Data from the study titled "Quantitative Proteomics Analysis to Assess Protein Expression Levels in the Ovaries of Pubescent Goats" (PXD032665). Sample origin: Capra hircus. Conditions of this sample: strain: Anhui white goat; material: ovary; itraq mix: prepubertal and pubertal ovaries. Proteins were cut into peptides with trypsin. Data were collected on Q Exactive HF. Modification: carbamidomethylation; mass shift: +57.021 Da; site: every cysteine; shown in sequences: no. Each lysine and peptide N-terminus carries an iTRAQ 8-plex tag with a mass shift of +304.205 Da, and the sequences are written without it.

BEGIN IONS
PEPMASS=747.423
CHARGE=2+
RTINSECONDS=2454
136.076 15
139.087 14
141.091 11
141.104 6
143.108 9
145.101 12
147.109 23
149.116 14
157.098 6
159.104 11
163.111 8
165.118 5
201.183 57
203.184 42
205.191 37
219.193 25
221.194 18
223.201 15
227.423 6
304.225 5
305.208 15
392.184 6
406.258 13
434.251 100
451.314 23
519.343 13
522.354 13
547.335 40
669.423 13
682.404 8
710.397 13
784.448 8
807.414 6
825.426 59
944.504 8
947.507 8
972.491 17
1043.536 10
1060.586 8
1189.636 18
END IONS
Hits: {"ELYDFAK": "99%"}
Modifications: only the fixed ones | Elemental formula: C56[13C]14H108N14[15N]2O19 | Calculated mass: 1492.8387 Da | Order taken from the database: none
Ions assigned: 451.314 is y_1+; 522.354 is y_2+; 669.423 is y_3+; 784.448 is y_4+; 947.507 is y_5+; 1060.586 is y_6+; 434.251 is b_1+; 547.335 is b_2+; 710.397 is b_3+; 825.426 is b_4+; 972.491 is b_5+; 1043.536 is b_6+; 807.414 is b_4-H2O+; 406.258 is a_1+; 519.343 is a_2+; 682.404 is a_3+; 136.076 is imm. Y; 305.208 is cleaved tag